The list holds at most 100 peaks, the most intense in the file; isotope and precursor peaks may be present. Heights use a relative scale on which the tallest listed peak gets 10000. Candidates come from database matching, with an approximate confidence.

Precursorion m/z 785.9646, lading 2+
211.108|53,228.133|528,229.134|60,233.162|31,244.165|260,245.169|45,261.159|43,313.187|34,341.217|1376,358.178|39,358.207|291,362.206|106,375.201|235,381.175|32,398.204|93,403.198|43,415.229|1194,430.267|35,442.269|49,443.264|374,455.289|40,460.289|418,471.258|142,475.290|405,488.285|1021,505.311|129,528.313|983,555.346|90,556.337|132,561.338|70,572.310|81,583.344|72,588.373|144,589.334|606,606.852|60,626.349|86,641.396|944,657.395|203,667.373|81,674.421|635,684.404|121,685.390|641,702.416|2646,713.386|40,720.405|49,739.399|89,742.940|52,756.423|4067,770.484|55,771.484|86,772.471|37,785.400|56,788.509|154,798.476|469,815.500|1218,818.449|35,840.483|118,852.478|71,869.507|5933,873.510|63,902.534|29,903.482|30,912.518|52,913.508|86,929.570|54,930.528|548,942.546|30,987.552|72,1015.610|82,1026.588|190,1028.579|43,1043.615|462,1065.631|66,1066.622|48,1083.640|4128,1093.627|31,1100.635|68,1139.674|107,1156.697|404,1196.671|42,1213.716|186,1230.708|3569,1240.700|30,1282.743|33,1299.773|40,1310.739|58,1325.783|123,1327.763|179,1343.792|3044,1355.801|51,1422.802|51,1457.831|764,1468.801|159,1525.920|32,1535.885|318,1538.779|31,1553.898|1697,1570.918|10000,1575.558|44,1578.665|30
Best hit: LNLFK(hib)LDLLGNPK
Reliability: 90%
Lower-ranked matches: n/a
Calculated mass: 1569.9130 Da
Backbone bonds with an ion: 11 of 12
From protein: Carboxylesterase 1D (Ces1d, Q8VCT4)
Residues: 300-312
Organism: Mus musculus
Measured neutral mass: 1569.915 Da
Order taken from the database: P12-K13
Interpreted peaks: 244.17 y2, 358.21 y3, 415.23 y4, 528.31 y5, 641.40 y6, 756.42 y7, 869.51 y8, 1083.64 y9, 1230.71 y10, 1343.79 y11, 1457.83 y12, 228.13 b2, 341.22 b3, 488.29 b4, 702.42 b5, 815.50 b6, 930.53 b7, 1043.62 b8, 1156.70 b9, 1213.72 b10, 1327.76 b11, 398.20 y4-NH3, 739.40 y7-NH3, 852.48 y8-NH3, 1065.63 y9-H2O, 606.85 y10-H2O^2, 1325.78 y11-H2O, 211.11 b2-NH3, 471.26 b4-NH3, 684.40 b5-H2O, 685.39 b5-NH3, 798.48 b6-NH3, 912.52 b7-H2O, 913.51 b7-NH3, 1026.59 b8-NH3, 1139.67 b9-NH3, 1310.74 b11-NH3, 460.29 a4, 674.42 a5, 902.53 a7, 1015.61 a8, 1570.92 prec, 233.16 internal LF-CO, 261.16 internal LF, 362.21 internal FK(hib), 375.20 internal NLF, 455.29 internal LDLL, 475.29 internal LFK(hib), 556.34 internal K(hib)LDL, 588.37 internal LFK(hib)L, 589.33 internal NLFK(hib), 245.17 y2 M+1

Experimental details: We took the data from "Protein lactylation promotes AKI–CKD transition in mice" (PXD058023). In terms of species, the sample is from Mus musculus. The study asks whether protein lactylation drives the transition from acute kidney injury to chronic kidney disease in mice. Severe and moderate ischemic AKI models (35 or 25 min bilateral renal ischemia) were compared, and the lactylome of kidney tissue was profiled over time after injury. Experimental condition: material: kidney. Digestion: trypsin. Acquired on timsTOF Pro. The peak lists were processed by MaxQuant, which moves fragments of known charge to their 1+ m/z.